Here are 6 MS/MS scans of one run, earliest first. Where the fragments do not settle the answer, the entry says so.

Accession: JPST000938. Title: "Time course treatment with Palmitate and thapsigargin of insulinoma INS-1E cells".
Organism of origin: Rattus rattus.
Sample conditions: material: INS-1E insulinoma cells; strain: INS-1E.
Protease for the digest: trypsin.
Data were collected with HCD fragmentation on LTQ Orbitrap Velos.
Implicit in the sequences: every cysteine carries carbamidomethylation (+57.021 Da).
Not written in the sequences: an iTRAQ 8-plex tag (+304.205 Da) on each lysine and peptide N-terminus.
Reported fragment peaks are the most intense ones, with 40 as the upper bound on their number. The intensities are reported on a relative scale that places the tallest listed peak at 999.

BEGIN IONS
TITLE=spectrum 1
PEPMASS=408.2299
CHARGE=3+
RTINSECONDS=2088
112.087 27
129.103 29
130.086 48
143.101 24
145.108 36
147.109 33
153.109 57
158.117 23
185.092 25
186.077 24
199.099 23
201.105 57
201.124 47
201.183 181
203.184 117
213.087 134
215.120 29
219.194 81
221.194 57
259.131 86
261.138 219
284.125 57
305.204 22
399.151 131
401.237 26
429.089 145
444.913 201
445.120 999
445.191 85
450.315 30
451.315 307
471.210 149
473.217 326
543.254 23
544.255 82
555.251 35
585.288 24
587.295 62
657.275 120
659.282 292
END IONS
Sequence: no peptide assigned

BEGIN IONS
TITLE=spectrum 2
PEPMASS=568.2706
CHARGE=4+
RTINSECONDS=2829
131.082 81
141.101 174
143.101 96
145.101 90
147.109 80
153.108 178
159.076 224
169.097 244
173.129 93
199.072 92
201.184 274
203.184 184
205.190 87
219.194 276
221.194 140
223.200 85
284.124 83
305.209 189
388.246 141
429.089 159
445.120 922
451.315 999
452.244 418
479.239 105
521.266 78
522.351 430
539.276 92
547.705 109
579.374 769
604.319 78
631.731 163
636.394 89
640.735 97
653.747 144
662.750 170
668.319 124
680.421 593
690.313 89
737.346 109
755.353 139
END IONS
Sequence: unknown

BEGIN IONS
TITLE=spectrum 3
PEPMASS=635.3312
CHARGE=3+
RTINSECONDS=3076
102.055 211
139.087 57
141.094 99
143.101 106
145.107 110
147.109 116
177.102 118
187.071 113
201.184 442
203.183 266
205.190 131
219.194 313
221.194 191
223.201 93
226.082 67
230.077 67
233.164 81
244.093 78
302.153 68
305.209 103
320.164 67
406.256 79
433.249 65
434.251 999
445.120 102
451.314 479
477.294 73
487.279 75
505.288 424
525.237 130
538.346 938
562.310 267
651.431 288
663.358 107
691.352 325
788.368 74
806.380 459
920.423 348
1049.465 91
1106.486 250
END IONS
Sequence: EAGEDNEGFLSK (confidence 0.99)
Mods: only the fixed ones | Error: -3.5 ppm
Peak assignments: 451.314 -> y1, 538.346 -> y2, 651.431 -> y3, 434.251 -> b1, 505.288 -> b2, 562.310 -> b3, 691.352 -> b4, 806.380 -> b5, 920.423 -> b6, 1049.465 -> b7, 1106.486 -> b8, 487.279 -> b2-H2O, 788.368 -> b5-H2O, 406.256 -> a1, 477.294 -> a2, 663.358 -> a4, 187.071 -> int(GE), 226.082 -> int(NE-H2O), 230.077 -> int(DN), 244.093 -> int(NE), 102.055 -> immonium E, 305.209 -> tag ion

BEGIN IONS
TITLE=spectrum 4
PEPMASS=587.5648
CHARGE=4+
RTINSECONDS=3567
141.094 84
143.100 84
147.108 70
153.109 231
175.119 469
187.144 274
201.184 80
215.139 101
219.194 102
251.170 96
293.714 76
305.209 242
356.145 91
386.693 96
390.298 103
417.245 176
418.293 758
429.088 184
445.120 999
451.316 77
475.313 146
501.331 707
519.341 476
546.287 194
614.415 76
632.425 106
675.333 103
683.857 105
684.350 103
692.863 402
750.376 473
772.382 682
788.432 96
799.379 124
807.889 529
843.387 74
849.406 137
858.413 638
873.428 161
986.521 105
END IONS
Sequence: not identified

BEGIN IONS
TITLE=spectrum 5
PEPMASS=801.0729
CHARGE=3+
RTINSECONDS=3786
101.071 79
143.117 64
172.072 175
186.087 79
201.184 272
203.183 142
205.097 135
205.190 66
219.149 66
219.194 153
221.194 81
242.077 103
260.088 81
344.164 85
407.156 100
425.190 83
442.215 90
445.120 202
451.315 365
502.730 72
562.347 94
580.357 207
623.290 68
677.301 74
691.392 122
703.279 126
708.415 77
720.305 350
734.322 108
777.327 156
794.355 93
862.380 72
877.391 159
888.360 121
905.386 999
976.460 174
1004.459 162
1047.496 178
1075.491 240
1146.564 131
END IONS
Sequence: unassigned

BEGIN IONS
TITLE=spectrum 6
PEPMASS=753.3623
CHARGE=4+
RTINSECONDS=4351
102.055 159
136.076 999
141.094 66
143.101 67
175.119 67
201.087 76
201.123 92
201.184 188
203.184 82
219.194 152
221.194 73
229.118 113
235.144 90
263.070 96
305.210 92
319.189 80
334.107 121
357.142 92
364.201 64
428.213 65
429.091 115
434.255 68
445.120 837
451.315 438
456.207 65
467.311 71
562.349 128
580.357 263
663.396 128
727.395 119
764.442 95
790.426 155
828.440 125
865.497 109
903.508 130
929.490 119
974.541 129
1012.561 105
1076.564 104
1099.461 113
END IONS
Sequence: no reliable match